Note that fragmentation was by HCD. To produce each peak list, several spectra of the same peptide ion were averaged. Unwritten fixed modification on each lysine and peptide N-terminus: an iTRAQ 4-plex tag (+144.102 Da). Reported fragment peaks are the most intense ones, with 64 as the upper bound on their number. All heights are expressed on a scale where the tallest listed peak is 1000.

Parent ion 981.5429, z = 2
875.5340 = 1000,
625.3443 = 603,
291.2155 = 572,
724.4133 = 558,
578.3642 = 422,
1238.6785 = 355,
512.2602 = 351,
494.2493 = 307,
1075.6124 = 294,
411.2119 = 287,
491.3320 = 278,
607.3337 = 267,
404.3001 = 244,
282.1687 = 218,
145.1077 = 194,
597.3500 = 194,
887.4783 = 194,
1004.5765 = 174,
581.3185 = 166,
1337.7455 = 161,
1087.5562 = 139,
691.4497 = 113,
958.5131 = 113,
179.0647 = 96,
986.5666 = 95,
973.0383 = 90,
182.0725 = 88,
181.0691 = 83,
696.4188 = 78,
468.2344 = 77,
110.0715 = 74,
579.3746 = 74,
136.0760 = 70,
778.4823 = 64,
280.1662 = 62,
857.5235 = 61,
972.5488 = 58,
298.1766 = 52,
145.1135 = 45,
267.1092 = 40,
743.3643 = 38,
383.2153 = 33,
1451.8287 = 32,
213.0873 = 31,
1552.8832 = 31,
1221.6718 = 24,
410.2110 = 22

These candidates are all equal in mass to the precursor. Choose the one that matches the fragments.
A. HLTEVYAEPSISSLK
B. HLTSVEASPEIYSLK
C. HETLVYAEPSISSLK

Candidate C. Matched b and y ions by option: 17 for A, 4 for B and 19 for C.

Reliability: 99%
Marked peaks: 875.53 -> y7 | 625.34 -> b4 | 291.22 -> y1 | 724.41 -> b5 | 578.36 -> y4 | 1238.68 -> y10 | 512.26 -> b3 | 494.25 -> b3-H2O | 1075.61 -> y9 | 411.21 -> b2 | 491.33 -> y3 | 607.33 -> b4-H2O | 404.30 -> y2 | 282.17 -> b1 | 145.11 -> cleaved tag | 597.35 -> a4 | 887.48 -> b6 | 1004.58 -> y8 | 1337.75 -> y11 | 1087.56 -> b8 | 691.45 -> y5 | 958.51 -> b7 | 986.57 -> y8-H2O | 973.04 -> precursor-NH3(2+) | 696.42 -> a5 | 110.07 -> immonium H | 579.37 -> y4 M+1 | 136.08 -> immonium Y | 778.48 -> y6 | 280.17 -> int PSI-H2O | 857.52 -> y7-H2O | 972.55 -> precursor-H2O(2+) | 298.18 -> int PSI | 383.22 -> a2